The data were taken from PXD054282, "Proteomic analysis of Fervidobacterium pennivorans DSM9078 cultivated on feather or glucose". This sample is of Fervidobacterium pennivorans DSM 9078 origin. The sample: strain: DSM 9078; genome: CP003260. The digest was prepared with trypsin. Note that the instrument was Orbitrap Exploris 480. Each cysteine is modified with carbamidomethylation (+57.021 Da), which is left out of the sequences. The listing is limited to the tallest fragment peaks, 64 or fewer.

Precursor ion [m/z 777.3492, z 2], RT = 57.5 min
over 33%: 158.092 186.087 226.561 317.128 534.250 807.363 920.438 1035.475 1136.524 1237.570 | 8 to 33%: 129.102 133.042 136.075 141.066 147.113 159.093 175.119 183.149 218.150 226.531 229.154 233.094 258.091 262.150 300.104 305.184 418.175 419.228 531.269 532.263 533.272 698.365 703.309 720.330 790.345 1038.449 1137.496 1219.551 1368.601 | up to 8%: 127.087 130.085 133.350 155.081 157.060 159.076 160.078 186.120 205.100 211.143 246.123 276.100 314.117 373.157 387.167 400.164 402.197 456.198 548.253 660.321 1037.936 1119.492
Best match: NAMTTDLSWDNSAK
Posterior probability: 0.99
Modified residues: none; Molecular formula: C64H100N18O25S; Theoretical neutral mass: 1552.6828 Da; Mass error: +0.7 ppm; Matched intensity: 64%; Cleavages seen: 11 of 13; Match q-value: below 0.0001; From protein: Glycogen synthase (glgA, H9UAQ9); Taxon: Fervidobacterium pennivorans; Precursor neutral mass: 1552.684 Da; Order taken from the database: N1-A2, D6-L7
Assignments: 129.102 y1-H2O, 130.085 y1-NH3, 141.066 SA-H2O internal, 147.113 y1, 158.092 a2, 159.076 SA internal, 159.093 imm. W, 186.087 b2, 205.100 MT-CO internal, 218.150 y2, 233.094 MT internal, 300.104 b3-NH3, 305.184 y3, 317.128 b3, 400.164 b4-H2O, 402.197 y4-NH3, 418.175 b4, 419.228 y4, 534.250 y5, 703.309 y6-NH3, 720.330 y6, 807.363 y7, 1035.475 y9, 1119.492 y10-NH3, 1136.524 y10, 1219.551 y11-H2O, 1237.570 y11, 1368.601 y12